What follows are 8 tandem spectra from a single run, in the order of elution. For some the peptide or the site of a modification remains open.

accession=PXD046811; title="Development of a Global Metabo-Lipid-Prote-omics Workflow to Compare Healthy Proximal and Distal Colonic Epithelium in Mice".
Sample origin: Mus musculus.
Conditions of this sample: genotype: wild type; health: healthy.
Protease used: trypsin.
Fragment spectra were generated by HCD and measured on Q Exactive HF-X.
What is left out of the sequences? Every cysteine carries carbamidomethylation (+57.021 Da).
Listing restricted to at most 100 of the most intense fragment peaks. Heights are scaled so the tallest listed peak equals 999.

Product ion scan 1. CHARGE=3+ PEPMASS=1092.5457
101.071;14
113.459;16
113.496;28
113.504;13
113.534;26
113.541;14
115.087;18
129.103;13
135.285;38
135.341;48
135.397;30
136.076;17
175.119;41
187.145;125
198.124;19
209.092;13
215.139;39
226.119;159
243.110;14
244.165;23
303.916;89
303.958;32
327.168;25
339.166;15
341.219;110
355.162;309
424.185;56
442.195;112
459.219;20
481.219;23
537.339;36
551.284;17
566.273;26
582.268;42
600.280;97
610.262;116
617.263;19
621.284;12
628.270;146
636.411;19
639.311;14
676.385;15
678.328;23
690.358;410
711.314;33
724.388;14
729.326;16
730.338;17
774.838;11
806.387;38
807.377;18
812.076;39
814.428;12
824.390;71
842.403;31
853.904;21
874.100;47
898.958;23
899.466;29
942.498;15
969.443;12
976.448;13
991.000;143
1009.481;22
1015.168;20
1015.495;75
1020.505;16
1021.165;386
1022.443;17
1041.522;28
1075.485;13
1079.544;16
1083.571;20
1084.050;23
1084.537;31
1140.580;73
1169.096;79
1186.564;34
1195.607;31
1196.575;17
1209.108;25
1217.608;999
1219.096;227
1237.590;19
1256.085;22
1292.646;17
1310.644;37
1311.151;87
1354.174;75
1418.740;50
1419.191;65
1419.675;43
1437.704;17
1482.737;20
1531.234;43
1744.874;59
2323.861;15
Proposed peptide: TIPQESWPGPTTPSPTSRPPWAVDPAFAER
Match probability: 0.90
Close rivals: n/a
Source protein: PDZ and LIM domain protein 7 (Pdlim7, Q3TJD7); Protein's organism: Mus musculus; Observed mass: 3274.615 Da; Order taken from the database: T1-I2, Q4-E5, P10-T11, P13-S14, P15-R18, P19-A22, V23-D24, P25-E29
Fragment ions:
* 101.071 = immonium Q
* 175.119 = y_1
* 187.145 = a_2
* 198.124 = internal PQ-CO
* 215.139 = b_2
* 226.119 = internal PQ
* 355.162 = internal PQE
* 442.195 = internal PQES
* 551.284 = b_5-H2O
* 628.270 = internal PQESW
* 678.328 = y_12^2+
* 690.358 = y_6
* 824.390 = b_7-H2O
* 842.403 = b_7
* 898.958 = y_16^2+
* 899.466 = y_16^2+ 13C
* 991.000 = y_18^2+
* 1021.165 = y_28^3+
* 1041.522 = y_19^2+
* 1140.580 = y_21^2+
* 1169.096 = y_22^2+
* 1186.564 = b_22^2+
* 1209.108 = y_23-NH3^2+
* 1217.608 = y_23^2+
* 1310.644 = y_24^2+
* 1311.151 = y_24^2+ 13C
* 1354.174 = y_25^2+
* 1482.737 = y_27^2+
* 1531.234 = y_28^2+

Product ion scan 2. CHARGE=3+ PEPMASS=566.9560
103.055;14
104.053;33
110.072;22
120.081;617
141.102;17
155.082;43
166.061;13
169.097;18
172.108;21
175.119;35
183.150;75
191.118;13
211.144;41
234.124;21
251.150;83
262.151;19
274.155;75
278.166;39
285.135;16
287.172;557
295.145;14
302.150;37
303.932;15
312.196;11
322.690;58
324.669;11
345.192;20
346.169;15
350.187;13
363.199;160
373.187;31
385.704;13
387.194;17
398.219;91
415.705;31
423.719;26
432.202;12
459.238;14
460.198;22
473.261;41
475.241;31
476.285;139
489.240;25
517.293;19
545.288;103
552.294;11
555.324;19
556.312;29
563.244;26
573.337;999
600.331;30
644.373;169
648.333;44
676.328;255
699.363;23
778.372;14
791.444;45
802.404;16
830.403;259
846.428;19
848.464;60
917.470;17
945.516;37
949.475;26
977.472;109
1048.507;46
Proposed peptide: not identified
Observed mass: 1697.846 Da

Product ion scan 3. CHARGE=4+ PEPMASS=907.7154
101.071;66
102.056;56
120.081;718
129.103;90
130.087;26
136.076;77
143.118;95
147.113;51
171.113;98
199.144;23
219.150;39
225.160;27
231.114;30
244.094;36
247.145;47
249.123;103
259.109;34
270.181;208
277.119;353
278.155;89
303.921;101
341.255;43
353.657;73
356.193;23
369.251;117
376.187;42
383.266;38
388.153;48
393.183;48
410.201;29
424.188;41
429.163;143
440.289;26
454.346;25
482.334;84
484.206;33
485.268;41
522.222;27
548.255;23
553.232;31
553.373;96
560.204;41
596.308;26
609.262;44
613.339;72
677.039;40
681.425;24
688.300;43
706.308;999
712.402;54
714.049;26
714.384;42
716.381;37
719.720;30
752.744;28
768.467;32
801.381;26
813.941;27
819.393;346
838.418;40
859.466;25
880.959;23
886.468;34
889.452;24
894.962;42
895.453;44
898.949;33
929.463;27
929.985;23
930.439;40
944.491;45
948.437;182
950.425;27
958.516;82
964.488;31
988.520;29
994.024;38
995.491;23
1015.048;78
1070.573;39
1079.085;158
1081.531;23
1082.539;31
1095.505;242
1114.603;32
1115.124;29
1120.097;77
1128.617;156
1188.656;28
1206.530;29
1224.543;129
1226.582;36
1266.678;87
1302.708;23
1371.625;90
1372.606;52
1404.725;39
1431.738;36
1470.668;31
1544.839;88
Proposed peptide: GIVVLAQSYKENEIKENIQVFEFELPSEDMK picked at isotope +1
Match probability: 0.99
Close rivals: n/a
Source protein: Aldo-keto reductase family 1, member C19 (Akr1c19, G3X9Y6); Protein's organism: Mus musculus; Observed mass: 3626.832 Da (M+1 peak); Order taken from the database: G1-I2, Y9-E11, K15-N17
Fragment ions:
* 101.071 = immonium Q
* 102.056 = immonium E
* 120.081 = immonium F
* 129.103 = y_1-H2O
* 130.087 = y_1-NH3
* 136.076 = immonium Y
* 143.118 = a_2
* 147.113 = y_1
* 171.113 = b_2
* 199.144 = internal VV
* 219.150 = internal VF-CO
* 244.094 = internal EN
* 247.145 = internal VF
* 249.123 = internal FE-CO
* 259.109 = internal FE-H2O
* 270.181 = b_3
* 277.119 = internal FE
* 278.155 = y_2
* 341.255 = a_4
* 353.657 = y_6^2+
* 356.193 = internal NIQ
* 369.251 = b_4
* 376.187 = internal VFE
* 383.266 = internal VVLA
* 393.183 = y_3
* 410.201 = y_7^2+
* 424.188 = internal FEF
* 429.163 = internal PSED
* 482.334 = b_5
* 522.222 = y_4
* 548.255 = y_9^2+
* 553.232 = internal FEFE
* 553.373 = b_6
* 560.204 = internal PSEDM
* 609.262 = y_5
* 677.039 = b_18^3+
* 681.425 = b_7
* 688.300 = y_6-H2O
* 706.308 = y_6
* 716.381 = b_13^2+
* 719.720 = b_19^3+
* 752.744 = b_20^3+
* 768.467 = b_8
* 801.381 = y_7-H2O
* 819.393 = y_7
* 930.439 = y_8-H2O
* 948.437 = y_8
* 958.516 = b_17^2+
* 1015.048 = b_18^2+
* 1070.573 = b_19-NH3^2+
* 1079.085 = b_19^2+
* 1095.505 = y_9
* 1120.097 = b_20-NH3^2+
* 1128.617 = b_20^2+
* 1188.656 = b_11
* 1206.530 = y_10-H2O
* 1224.543 = y_10
* 1266.678 = b_22^2+
* 1302.708 = b_12
* 1371.625 = y_11
* 1404.725 = b_24^2+
* 1431.738 = b_13
* 1470.668 = y_12
* 1544.839 = b_14

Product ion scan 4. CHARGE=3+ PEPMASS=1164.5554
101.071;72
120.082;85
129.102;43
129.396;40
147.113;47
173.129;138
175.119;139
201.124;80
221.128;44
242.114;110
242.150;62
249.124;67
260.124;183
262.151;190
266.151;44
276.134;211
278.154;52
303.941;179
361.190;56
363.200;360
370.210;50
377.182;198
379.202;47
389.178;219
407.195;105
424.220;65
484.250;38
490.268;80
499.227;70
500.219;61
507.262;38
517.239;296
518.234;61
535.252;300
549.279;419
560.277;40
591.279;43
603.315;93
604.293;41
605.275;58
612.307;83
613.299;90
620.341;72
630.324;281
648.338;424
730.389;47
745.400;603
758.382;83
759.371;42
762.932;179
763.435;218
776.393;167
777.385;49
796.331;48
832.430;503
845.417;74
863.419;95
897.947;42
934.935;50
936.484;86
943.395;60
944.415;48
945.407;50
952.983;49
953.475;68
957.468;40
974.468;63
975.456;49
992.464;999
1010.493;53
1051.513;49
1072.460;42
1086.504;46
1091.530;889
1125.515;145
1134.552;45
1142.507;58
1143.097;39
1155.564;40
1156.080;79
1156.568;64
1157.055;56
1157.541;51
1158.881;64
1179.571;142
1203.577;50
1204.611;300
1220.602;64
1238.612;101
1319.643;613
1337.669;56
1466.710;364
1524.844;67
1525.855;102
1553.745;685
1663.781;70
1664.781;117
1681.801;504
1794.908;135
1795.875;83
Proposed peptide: SATFQIQSFDIVCSPVWTSRDRCCDIPSR picked at isotope +3
Match probability: 0.99
Close rivals: n/a
Source protein: Collagen alpha-1(XII) chain (Col12a1, Q60847); Protein's organism: Mus musculus; Observed mass: 3490.644 Da (M+3 peak); Order taken from the database: S1-T3, C13-P15, V16-R20, D21-P27
Fragment ions:
* 101.071 = immonium Q
* 120.082 = immonium F
* 175.119 = y_1
* 221.128 = internal TF-CO
* 242.114 = b_3-H2O
* 242.150 = internal QI
* 249.124 = internal TF
* 260.124 = b_3
* 262.151 = y_2
* 276.134 = internal FQ
* 370.210 = internal QIQ
* 377.182 = internal TFQ
* 389.178 = b_4-H2O
* 407.195 = b_4
* 490.268 = internal TFQI
* 517.239 = b_5-H2O
* 518.234 = b_5-NH3
* 535.252 = b_5
* 620.341 = a_6
* 630.324 = b_6-H2O
* 648.338 = b_6
* 758.382 = b_7-H2O
* 759.371 = b_7-NH3
* 776.393 = b_7
* 845.417 = b_8-H2O
* 863.419 = b_8
* 944.415 = y_15-NH3^2+
* 992.464 = b_9-H2O
* 1010.493 = b_9
* 1125.515 = b_10
* 1156.080 = b_20^2+
* 1157.541 = precursor-H2O^3+
* 1220.602 = b_11-H2O
* 1238.612 = b_11
* 1319.643 = b_12-H2O
* 1337.669 = b_12
* 1663.781 = b_15-H2O
* 1664.781 = b_15-NH3
* 1681.801 = b_15

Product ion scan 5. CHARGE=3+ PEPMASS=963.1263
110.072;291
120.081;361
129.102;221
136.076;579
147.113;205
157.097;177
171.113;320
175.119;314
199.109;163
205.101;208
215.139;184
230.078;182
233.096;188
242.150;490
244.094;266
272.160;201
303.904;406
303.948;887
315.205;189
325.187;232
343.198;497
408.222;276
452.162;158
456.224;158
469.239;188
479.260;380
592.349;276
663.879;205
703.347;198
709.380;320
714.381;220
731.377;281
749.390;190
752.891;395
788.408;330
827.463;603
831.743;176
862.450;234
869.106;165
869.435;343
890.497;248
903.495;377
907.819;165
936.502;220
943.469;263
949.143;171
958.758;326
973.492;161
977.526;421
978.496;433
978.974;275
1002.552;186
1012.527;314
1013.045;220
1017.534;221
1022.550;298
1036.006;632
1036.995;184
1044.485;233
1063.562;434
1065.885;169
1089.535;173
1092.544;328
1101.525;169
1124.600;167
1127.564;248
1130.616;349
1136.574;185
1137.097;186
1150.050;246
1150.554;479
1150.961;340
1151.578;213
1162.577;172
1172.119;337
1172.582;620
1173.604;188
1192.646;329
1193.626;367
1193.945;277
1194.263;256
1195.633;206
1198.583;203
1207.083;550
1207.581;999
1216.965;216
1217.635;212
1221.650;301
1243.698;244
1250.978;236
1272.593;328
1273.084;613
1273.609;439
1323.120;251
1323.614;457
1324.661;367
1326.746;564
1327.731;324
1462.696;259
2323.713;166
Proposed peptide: AGLTMN[Deamidated]DIDAFEFHEAFSGQILANFK
Match probability: 0.90
Close rivals: AGLTMNDIDAFEFHEAFSGQILANFK picked at isotope +1 (0.10)
Deamidation and a 13C precursor both add about 1 Da.
Source protein: Trifunctional enzyme subunit beta, mitochondrial (Hadhb, Q99JY0); Protein's organism: Mus musculus; Observed mass: 2886.357 Da; Order taken from the database: A1-L3, A10-F11, E12-F13, H14-E15, G19-I21, N24-F25
Fragment ions (best match):
* 110.072 = immonium H
* 120.081 = immonium F
* 129.102 = y_1-H2O
* 147.113 = y_1
* 242.150 = b_3
* 272.160 = internal GLT
* 315.205 = a_4
* 325.187 = b_4-H2O
* 343.198 = b_4
* 408.222 = y_3
* 456.224 = b_5-H2O
* 479.260 = y_4
* 592.349 = y_5
* 731.377 = y_13^2+
* 869.435 = y_15^2+
* 890.497 = y_8
* 977.526 = y_9
* 978.496 = y_17^2+
* 1036.006 = y_18^2+
* 1092.544 = y_19^2+
* 1124.600 = y_10
* 1150.050 = y_20^2+
* 1150.554 = y_20^2+ 13C
* 1195.633 = y_11
* 1198.583 = y_21-H2O^2+
* 1207.581 = y_21^2+
* 1273.084 = y_22^2+
* 1323.614 = y_23^2+

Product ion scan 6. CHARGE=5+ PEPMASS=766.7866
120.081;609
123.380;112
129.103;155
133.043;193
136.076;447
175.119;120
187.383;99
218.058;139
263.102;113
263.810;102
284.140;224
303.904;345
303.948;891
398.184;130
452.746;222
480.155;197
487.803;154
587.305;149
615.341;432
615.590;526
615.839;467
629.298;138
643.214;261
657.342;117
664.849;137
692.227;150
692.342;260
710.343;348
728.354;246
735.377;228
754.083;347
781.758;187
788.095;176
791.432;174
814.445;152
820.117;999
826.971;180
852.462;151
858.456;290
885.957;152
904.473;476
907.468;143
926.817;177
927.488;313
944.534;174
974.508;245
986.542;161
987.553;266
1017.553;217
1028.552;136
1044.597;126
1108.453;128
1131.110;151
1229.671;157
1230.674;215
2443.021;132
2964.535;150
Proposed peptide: AGSSPQTVYCGFDPTGDSLHVGHLLTLLGLFHFQR picked at isotope +2
Match probability: 0.90
Close rivals: n/a
Source protein: Tyrosine--tRNA ligase, mitochondrial (Yars2, Q8BYL4); Protein's organism: Mus musculus; Observed mass: 3828.897 Da (M+2 peak); Order taken from the database: A1-T7, Y9-G11, P14-T15, G16-D17, S18-L19, H20-L27, G29-F31, H32-Q34
Fragment ions:
* 120.081 = immonium F
* 133.043 = immonium C(cam)
* 136.076 = immonium Y
* 175.119 = y_1
* 452.746 = y_7^2+
* 480.155 = internal CGFD
* 587.305 = y_4
* 629.298 = b_7
* 710.343 = b_8-H2O
* 728.354 = b_8
* 754.083 = y_20^3+
* 820.117 = y_22^3+
* 858.456 = y_23^3+
* 904.473 = y_7
* 907.468 = y_24^3+
* 944.534 = y_16^2+
* 1017.553 = y_8
* 1044.597 = y_18^2+
* 1108.453 = b_11
* 1229.671 = y_22^2+

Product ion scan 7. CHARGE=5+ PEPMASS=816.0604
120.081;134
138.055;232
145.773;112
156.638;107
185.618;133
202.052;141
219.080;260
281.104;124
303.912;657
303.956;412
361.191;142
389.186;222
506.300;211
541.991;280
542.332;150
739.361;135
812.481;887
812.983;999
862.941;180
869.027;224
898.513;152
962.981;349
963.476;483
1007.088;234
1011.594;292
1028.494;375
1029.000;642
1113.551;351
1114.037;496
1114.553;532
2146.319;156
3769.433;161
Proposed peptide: GRFDVLPLLLQANGNDPELFQIPPELVLEVPIRHPK picked at isotope +2
Match probability: 0.30
Close rivals: GRFDVLPLLLQAN[Deamidated]GNDPELFQIPPELVLEVPIRHPK picked at isotope +1 (0.25)
Deamidation and a 13C precursor both add about 1 Da.
Observed mass: 4075.266 Da (M+2 peak)
Fragment ions (best match):
* 120.081 = immonium F
* 361.191 = b_3
* 506.300 = b_9^2+
* 541.991 = y_14^3+
* 812.481 = y_14^2+
* 812.983 = y_14^2+ 13C
* 869.027 = y_15^2+
* 898.513 = b_8
* 1011.594 = b_9

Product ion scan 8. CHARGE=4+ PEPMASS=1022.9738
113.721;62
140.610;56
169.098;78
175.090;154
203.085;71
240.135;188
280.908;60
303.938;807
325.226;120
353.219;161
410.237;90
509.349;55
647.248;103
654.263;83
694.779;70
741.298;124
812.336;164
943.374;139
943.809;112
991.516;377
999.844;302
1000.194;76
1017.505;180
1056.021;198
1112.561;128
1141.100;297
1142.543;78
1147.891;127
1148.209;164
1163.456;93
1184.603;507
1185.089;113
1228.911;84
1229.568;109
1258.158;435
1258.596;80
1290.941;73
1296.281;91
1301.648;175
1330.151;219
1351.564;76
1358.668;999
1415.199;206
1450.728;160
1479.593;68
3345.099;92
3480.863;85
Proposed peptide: MADSGGQPQLTQPGKLTEAFKYFLQGMGYMASSCMTR picked at isotope +1
Match probability: 0.20
Close rivals: MADSGGQPQLTQ[Deamidated]PGKLTEAFKYFLQGMGYMASSCMTR (0.15); MADSGGQPQ[Deamidated]LTQPGKLTEAFKYFLQGMGYMASSCMTR (0.15)
Observed mass: 4087.866 Da (M+1 peak)
Fragment ions (best match):
* 175.090 = a_2
* 203.085 = b_2
* 647.248 = b_7
* 654.263 = y_5
* 741.298 = y_6
* 812.336 = y_7
* 943.374 = y_8
* 1147.891 = y_30^3+
* 1163.456 = y_10
* 1479.593 = y_13